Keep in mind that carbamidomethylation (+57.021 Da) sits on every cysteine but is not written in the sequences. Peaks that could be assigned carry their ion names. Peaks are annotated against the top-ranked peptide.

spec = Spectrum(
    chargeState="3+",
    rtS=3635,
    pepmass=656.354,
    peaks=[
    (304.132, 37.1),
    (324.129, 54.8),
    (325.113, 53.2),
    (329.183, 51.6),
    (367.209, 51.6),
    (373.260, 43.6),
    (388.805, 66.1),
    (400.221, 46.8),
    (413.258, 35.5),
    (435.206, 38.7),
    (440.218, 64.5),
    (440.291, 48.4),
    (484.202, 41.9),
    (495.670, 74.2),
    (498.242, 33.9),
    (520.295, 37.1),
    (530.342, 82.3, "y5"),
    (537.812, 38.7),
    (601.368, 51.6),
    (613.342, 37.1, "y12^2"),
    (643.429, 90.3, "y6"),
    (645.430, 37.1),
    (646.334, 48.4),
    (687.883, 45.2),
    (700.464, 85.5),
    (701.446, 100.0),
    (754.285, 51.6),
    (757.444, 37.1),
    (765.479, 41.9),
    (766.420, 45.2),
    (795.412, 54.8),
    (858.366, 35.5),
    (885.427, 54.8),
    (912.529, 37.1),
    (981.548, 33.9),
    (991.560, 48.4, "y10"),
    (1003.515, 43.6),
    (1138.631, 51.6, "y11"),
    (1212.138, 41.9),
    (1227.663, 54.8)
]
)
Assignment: GLAQGTDVSFGSFGLKAVGR, probable, 90%
Theoretical neutral mass: 1966.0272 Da | Backbone bonds with an ion: 5 of 19 | Measured neutral mass: 1966.040 Da | Order taken from the database: G1-V8, G11-G14, K16-R20

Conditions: Cleaved with trypsin.